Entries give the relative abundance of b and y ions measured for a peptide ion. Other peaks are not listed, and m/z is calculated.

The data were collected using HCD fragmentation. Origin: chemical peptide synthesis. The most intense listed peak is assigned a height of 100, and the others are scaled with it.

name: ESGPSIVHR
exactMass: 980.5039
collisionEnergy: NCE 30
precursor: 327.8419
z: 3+
m/z,интенсивность,отнесение
156.59,7,y(2)^2+
175.12,49,y(1)
206.13,9,y(3)^2+
217.08,1,b(2)
262.67,5,y(4)^2+
306.18,19,y(5)^2+
312.18,55,y(2)
354.71,38,y(6)^2+
383.22,12,y(7)^2+
411.25,100,y(3)
524.33,36,y(4)
611.36,89,y(5)
708.42,4,y(6)

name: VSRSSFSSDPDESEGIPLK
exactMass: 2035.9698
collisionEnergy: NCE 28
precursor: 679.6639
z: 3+
m/z,интенсивность,отнесение
147.11,8,y(1)
187.11,2,b(2)
260.20,3,y(2)
343.21,2,b(3)
357.25,66,y(3)
376.19,4,b(7)^2+
419.71,1,b(8)^2+
430.24,1,b(4)
470.33,3,y(4)
477.22,21,b(9)^2+
517.27,4,b(5)
525.75,1,b(10)^2+
527.36,13,y(5)
542.78,100,y(10)^2+
583.26,4,b(11)^2+
600.29,5,y(11)^2+
647.78,6,b(12)^2+
656.40,10,y(6)
664.34,17,b(6)
691.30,3,b(13)^2+
743.43,25,y(7)
751.37,12,b(7)
755.82,1,b(14)^2+
784.33,8,b(15)^2+
838.41,13,b(8)
840.87,3,b(16)^2+
872.47,15,y(8)
953.43,96,b(9)
969.46,2,y(18)^2+
987.50,17,y(9)
1084.55,38,y(10)
1165.51,5,b(11)
1199.58,3,y(11)
1286.61,1,y(12)
1294.55,3,b(12)
1567.65,2,b(15)

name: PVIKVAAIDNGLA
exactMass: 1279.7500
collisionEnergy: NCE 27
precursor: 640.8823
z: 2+
m/z,интенсивность,отнесение
197.13,25,b(2)
203.14,19,y(2)
260.16,5,y(3)
310.21,12,b(3)
374.20,2,y(4)
396.77,3,b(8)^2+
438.31,6,b(4)
454.28,9,b(9)^2+
489.23,7,y(5)
511.31,22,b(10)^2+
537.38,9,b(5)
539.82,100,b(11)^2+
596.36,6,b(12)^2+
602.31,4,y(6)
608.41,17,b(6)
673.35,3,y(7)
679.45,16,b(7)
744.39,1,y(8)
792.53,26,b(8)
907.56,10,b(9)
971.55,3,y(10)
1021.60,4,b(10)
1078.63,48,b(11)
1084.64,5,y(11)

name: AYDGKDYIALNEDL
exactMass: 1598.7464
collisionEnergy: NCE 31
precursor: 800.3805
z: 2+
m/z,интенсивность,отнесение
132.10,42,y(1)
235.11,32,b(2)
247.13,50,y(2)
350.13,24,b(3)
376.17,18,y(3)
407.16,6,b(4)
490.21,29,y(4)
499.23,13,b(9)^2+
535.25,20,b(5)
555.78,7,b(10)^2+
603.30,13,y(5)
650.28,34,b(6)
674.34,15,y(6)
677.32,24,b(12)^2+
813.34,46,b(7)
926.43,93,b(8)
997.46,100,b(9)
1065.51,9,y(9)
1110.55,54,b(10)
1224.59,12,b(11)
1353.63,11,b(12)
1365.65,9,y(12)

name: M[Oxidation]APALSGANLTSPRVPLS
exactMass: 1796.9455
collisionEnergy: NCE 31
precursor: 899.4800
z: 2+
m/z,интенсивность,отнесение
219.08,33,b(2)
219.13,1,y(2)
316.13,15,b(3)
316.19,17,y(3)
387.17,38,b(4)
415.26,2,y(4)
500.25,20,b(5)
571.36,3,y(5)
587.29,8,b(6)
644.31,3,b(7)
668.41,54,y(6)
706.40,5,y(14)^2+
715.34,3,b(8)
741.89,1,b(15)^2+
755.44,41,y(7)
790.44,65,y(16)^2+
825.96,1,y(17)^2+
829.39,2,b(9)
846.96,2,b(17)^2+
856.49,52,y(8)
942.47,3,b(10)
969.57,22,y(9)
1043.52,1,b(11)
1083.62,36,y(10)
1154.65,16,y(11)
1211.67,60,y(12)
1298.71,100,y(13)
1411.79,28,y(14)
1482.83,13,y(15)
1579.88,30,y(16)
1650.92,1,y(17)

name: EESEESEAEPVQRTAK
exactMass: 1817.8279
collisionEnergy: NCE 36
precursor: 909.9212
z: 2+
m/z,интенсивность,отнесение
147.11,2,y(1)
218.15,2,y(2)
259.09,18,b(2)
319.20,2,y(3)
346.12,21,b(3)
475.17,7,b(4)
475.30,9,y(4)
603.36,10,y(5)
604.21,4,b(5)
608.32,2,y(11)^2+
672.84,2,y(12)^2+
691.24,2,b(6)
702.43,4,y(6)
737.36,1,y(13)^2+
780.88,2,y(14)^2+
799.48,100,y(7)
891.32,1,b(8)
928.52,21,y(8)
999.56,39,y(9)
1128.60,14,y(10)
1215.63,33,y(11)
1344.68,11,y(12)
1560.75,2,y(14)

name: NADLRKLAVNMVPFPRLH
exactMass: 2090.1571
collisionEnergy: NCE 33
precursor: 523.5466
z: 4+
m/z,интенсивность,отнесение
156.08,13,y(1)
186.09,12,b(2)
261.66,4,y(4)^2+
269.16,1,y(2)
301.11,3,b(3)
365.88,1,b(10)^3+
383.72,20,y(6)^2+
406.24,2,b(7)^2+
414.20,1,b(4)
425.26,2,y(3)
433.26,4,y(7)^2+
441.76,2,b(8)^2+
491.30,3,b(9)^2+
498.78,2,y(8)^2+
522.31,50,y(4)
548.32,22,b(10)^2+
555.80,3,y(9)^2+
570.30,2,b(5)
605.33,10,y(10)^2+
608.34,1,b(16)^3+
613.84,16,b(11)^2+
640.85,2,y(11)^2+
663.37,5,b(12)^2+
669.38,8,y(5)
698.39,2,b(6)
766.44,100,y(6)
811.48,2,b(7)
865.50,3,y(7)
882.52,2,b(8)
981.58,1,b(9)

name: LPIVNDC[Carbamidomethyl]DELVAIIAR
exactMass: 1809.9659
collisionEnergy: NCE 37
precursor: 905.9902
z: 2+
m/z,интенсивность,отнесение
175.12,15,y(1)
211.14,100,b(2)
246.16,7,y(2)
324.23,24,b(3)
359.24,14,y(3)
423.30,8,b(4)
472.32,8,y(4)
537.34,2,b(5)
543.36,21,y(5)
642.43,14,y(6)
652.37,2,b(6)
755.51,16,y(7)
849.45,2,y(15)^2+
884.56,28,y(8)
999.58,13,y(9)
1056.47,2,b(9)
1159.61,29,y(10)
1169.55,1,b(10)
1274.64,23,y(11)
1388.68,51,y(12)
1487.75,35,y(13)
1600.84,12,y(14)
1697.89,2,y(15)

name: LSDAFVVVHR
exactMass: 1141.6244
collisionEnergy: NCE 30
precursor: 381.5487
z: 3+
m/z,интенсивность,отнесение
156.59,2,y(2)^2+
175.12,24,y(1)
201.12,11,b(2)
206.13,3,y(3)^2+
255.66,5,y(4)^2+
305.20,5,y(5)^2+
312.18,23,y(2)
316.15,4,b(3)
378.73,6,y(6)^2+
387.19,3,b(4)
411.25,56,y(3)
414.25,4,y(7)^2+
510.31,100,y(4)
515.28,4,y(9)^2+
534.26,3,b(5)
609.38,72,y(5)
756.45,28,y(6)
827.49,13,y(7)

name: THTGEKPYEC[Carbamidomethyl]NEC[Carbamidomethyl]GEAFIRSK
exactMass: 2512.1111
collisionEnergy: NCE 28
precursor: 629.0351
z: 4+
m/z,интенсивность,отнесение
239.11,77,b(2)
325.70,9,y(5)^2+
340.16,14,b(3)
361.22,27,y(6)^2+
390.25,9,y(3)
425.74,5,y(7)^2+
454.25,9,y(8)^2+
482.87,14,b(12)^3+
503.33,36,y(4)
526.23,9,b(5)
534.27,9,y(9)^2+
602.26,5,b(10)^2+
620.61,14,y(15)^3+
650.40,59,y(5)
654.32,9,b(6)
659.28,14,b(11)^2+
663.30,9,y(16)^3+
721.44,64,y(6)
723.80,36,b(12)^2+
725.33,14,y(18)^3+
735.83,14,y(12)^2+
759.01,100,y(19)^3+
800.35,9,y(13)^2+
803.82,14,b(13)^2+
832.33,23,b(14)^2+
850.48,9,y(7)
881.88,5,y(14)^2+
896.85,27,b(15)^2+
907.50,32,y(8)
930.41,32,y(15)^2+
932.37,5,b(16)^2+
1067.53,14,y(9)

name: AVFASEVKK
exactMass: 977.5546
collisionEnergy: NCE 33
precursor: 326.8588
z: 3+
m/z,интенсивность,отнесение
147.11,45,y(1)
171.11,31,b(2)
275.21,100,y(2)
295.68,8,y(5)^2+
318.18,3,b(3)
331.20,3,y(6)^2+
374.28,48,y(3)
503.32,20,y(4)
590.35,84,y(5)
661.39,73,y(6)
808.46,6,y(7)

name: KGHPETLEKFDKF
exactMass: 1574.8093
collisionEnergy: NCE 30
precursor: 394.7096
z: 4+
m/z,интенсивность,отнесение
162.09,6,b(3)^2+
166.09,39,y(1)
186.12,5,b(2)
275.14,5,b(5)^2+
278.64,15,y(4)^2+
294.18,29,y(2)
323.18,36,b(3)
325.67,9,b(6)^2+
342.69,12,y(5)^2+
343.19,3,y(8)^3+
382.21,6,b(7)^2+
386.20,35,y(9)^3+
407.21,6,y(6)^2+
409.21,36,y(3)
418.55,100,y(10)^3+
428.22,3,b(11)^3+
446.73,3,b(8)^2+
463.75,5,y(7)^2+
470.92,2,b(12)^3+
483.25,14,y(12)^3+
514.28,15,y(8)^2+
549.28,3,b(5)
556.28,39,y(4)
578.80,8,y(9)^2+
627.32,20,y(10)^2+
641.82,3,b(11)^2+
650.33,6,b(6)
684.37,8,y(5)
763.41,3,b(7)
813.41,6,y(6)
892.45,2,b(8)
926.50,2,y(7)
1027.55,3,y(8)

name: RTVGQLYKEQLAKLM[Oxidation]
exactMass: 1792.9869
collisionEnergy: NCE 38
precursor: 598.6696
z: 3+
m/z,интенсивность,отнесение
166.05,57,y(1)
258.16,4,b(2)
271.66,7,b(5)^2+
279.14,43,y(2)
328.20,2,b(6)^2+
357.22,11,b(3)
407.23,32,y(3)
414.25,20,b(4)
478.27,31,y(4)
488.78,6,y(8)^2+
538.30,29,b(9)^2+
542.30,100,b(5)
591.35,18,y(5)
602.33,13,b(10)^2+
655.39,84,b(6)
658.87,4,b(11)^2+
694.39,5,b(12)^2+
719.41,7,y(6)
758.44,5,b(13)^2+
814.98,2,b(14)^2+
818.45,63,b(7)
819.45,26,y(14)^2+
848.45,13,y(7)
946.55,14,b(8)
976.55,5,y(8)
1075.59,5,b(9)

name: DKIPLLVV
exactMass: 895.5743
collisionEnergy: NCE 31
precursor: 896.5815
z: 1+
m/z,интенсивность,отнесение
244.13,20,b(2)
330.24,11,y(3)
357.21,30,b(3)
454.27,8,b(4)
540.38,100,y(5)
567.35,34,b(5)
653.46,9,y(6)
680.43,40,b(6)
779.50,36,b(7)